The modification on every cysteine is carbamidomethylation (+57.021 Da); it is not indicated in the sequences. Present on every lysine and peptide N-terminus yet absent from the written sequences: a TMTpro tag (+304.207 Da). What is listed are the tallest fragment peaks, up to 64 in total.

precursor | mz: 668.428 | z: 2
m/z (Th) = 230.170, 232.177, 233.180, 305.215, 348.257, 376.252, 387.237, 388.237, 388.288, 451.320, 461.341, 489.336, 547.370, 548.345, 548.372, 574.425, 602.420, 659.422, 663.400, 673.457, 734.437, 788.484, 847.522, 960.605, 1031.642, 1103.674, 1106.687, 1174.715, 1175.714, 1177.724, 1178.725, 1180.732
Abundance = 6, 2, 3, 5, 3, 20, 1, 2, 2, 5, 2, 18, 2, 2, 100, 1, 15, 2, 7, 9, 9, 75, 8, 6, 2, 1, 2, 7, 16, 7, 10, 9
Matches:
* AIIADPK, firm, 99%
PTMs: only the fixed ones
Calculated monoisotopic mass: 1334.8419 Da
Explained intensity: 80%
Protein match: RNA transcription, translation and transport factor protein (RTRAF, Q9CQE8)
Residues: 228-234
Neutral mass: 1334.841 Da
Specificity: one end was not made by the enzyme
Order taken from the database: none
Peak labels: cleaved tag (305.22), a1 (348.26), b1 (376.25), y1 (451.32), a2 (461.34), b2 (489.34), y2 (548.37), a3 (574.43), b3 (602.42), prec-18(2+) (659.42), y3 (663.40), b4 (673.46), y4 (734.44), b5 (788.48), y5 (847.52), y6 (960.61)

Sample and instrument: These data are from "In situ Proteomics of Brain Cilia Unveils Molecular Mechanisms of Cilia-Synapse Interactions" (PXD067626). Species of origin: Mus musculus. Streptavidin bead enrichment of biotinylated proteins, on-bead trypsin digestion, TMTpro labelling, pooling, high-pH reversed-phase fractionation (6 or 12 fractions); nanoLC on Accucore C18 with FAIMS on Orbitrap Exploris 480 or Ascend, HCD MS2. Sample details: extract: streptavidin-enriched biotinylated proteins; fraction: fraction 6. The sample was digested using trypsin. The fragmentation method was HCD.